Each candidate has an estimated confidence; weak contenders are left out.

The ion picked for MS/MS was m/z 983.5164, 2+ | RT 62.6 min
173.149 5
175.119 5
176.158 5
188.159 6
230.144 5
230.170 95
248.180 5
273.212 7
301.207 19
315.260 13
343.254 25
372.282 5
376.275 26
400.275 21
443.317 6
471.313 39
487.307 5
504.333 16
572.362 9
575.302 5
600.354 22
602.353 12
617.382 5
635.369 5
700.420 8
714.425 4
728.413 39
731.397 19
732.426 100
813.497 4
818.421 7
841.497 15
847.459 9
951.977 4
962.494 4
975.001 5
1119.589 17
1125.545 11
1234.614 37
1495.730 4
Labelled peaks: {"376.275": "y1 +K[+229.1629]", "504.333": "y2 +Q", "635.369": "y3 +M", "732.426": "y4 +P", "847.459": "y5 +D", "1125.545": "y7 +YD", "1495.730": "y10 +EQI", "343.254": "b1 +[+229.1629]-L", "471.313": "b2 +Q", "600.354": "b3 +E", "728.413": "b4 +Q", "841.497": "b5 +I", "1119.589": "b7 +YD", "1234.614": "b8 +D", "487.307": "y2-17", "315.260": "a1", "443.317": "a2", "572.362": "a3", "700.420": "a4", "813.497": "a5", "975.001": "p-17^2+", "230.170": "intact tag"}
Leading candidate: [+229.1629]-LQEQIYDDPMQK[+229.1629]
Certainty: confident, 99%
Could also be: none close
Modifications: a TMT 6/10/11-plex tag on the N-terminus and a TMT 6/10/11-plex tag on K12
Elemental formula: C81[13C]8H142N18[15N]2O27S
Monoisotopic mass: 1965.0283 Da
Protein's organism: Mus musculus
Measured neutral mass: 1965.018 Da
Order taken from the database: Y6-D7

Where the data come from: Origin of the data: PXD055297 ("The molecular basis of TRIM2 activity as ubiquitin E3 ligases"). The study covers Homo sapiens and Mus musculus. Sample details: method: TMT isobaric labelling, high pH reversed-phase fractionation, nanoLC-MS/MS DDA; fraction: fraction 10. The protein sample was treated with trypsin for digestion. Fragment ions were generated by HCD.